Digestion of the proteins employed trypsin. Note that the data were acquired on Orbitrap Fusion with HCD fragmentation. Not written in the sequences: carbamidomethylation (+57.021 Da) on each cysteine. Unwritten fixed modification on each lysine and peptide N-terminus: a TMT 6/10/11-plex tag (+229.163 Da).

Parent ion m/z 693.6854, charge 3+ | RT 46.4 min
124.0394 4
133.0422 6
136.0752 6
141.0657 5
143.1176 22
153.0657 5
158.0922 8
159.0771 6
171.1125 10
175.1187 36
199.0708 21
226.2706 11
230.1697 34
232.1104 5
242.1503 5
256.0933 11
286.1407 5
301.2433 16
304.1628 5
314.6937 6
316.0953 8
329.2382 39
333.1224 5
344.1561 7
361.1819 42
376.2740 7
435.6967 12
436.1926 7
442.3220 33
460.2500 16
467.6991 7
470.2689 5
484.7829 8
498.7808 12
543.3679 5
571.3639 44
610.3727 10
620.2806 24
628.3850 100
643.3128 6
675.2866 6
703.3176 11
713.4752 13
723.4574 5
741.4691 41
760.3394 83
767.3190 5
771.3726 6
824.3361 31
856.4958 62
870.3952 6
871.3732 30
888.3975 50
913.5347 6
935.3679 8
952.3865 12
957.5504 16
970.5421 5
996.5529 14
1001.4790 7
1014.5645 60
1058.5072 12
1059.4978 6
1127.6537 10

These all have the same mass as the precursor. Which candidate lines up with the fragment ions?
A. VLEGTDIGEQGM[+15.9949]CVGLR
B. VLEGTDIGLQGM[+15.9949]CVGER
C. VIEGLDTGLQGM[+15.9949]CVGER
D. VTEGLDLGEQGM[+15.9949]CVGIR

VIEGLDTGLQGM[+15.9949]CVGER, option C. Matched b and y ion counts: 7 for A, 15 for B, 17 for C and 4 for D.

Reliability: 99%
Peak labels: 133.0422 [imm. C(cam)] | 141.0657 [internal TG-H2O] | 143.1176 [internal GL-CO] | 158.0922 [y1-NH3] | 159.0771 [internal TG] | 171.1125 [internal GL] | 175.1187 [y1] | 230.1697 [intact tag] | 242.1503 [internal LQ] | 286.1407 [internal GLD] | 301.2433 [a1] | 304.1628 [y2] | 329.2382 [b1] | 333.1224 [internal QGM[+15.9949]] | 344.1561 [y3-NH3] | 361.1819 [y3] | 442.3220 [b2] | 460.2500 [y4] | 467.6991 [y8-H2O++] | 543.3679 [a3] | 571.3639 [b3] | 610.3727 [b4-H2O] | 620.2806 [y5] | 628.3850 [b4] | 703.3176 [y6-CH4SO] | 713.4752 [a5] | 723.4574 [b5-H2O] | 741.4691 [b5] | 760.3394 [y7-CH4SO] | 767.3190 [y6] | 824.3361 [y7] | 856.4958 [b6] | 888.3975 [y8-CH4SO] | 935.3679 [y8-NH3] | 952.3865 [y8] | 957.5504 [b7] | 996.5529 [b8-H2O] | 1001.4790 [y9-CH4SO] | 1014.5645 [b8] | 1058.5072 [y10-CH4SO] | 1127.6537 [b9]